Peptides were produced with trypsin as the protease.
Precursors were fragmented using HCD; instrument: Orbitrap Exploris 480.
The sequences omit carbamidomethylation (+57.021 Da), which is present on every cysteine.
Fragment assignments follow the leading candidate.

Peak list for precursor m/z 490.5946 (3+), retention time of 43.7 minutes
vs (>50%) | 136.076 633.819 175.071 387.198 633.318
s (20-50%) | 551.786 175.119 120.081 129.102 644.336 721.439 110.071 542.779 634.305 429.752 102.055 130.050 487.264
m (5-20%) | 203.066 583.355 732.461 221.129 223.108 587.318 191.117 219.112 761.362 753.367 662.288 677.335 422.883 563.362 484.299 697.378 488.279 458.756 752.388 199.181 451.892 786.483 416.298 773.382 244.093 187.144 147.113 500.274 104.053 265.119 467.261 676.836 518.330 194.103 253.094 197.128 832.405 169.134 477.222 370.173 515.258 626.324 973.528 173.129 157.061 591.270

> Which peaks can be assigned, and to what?
102.055: imm E
175.119: y1+
194.103: y3++
370.173: y3-NH3+
387.198: y3+
467.261: b4-NH3+
583.355: b5+
587.318: y5+
626.324: y6-H2O+
644.336: y6+
773.382: y7+

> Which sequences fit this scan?
#1 KNQLVNEGSLPDR 0.99

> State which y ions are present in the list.
y1, y3, y5, y6 and y7.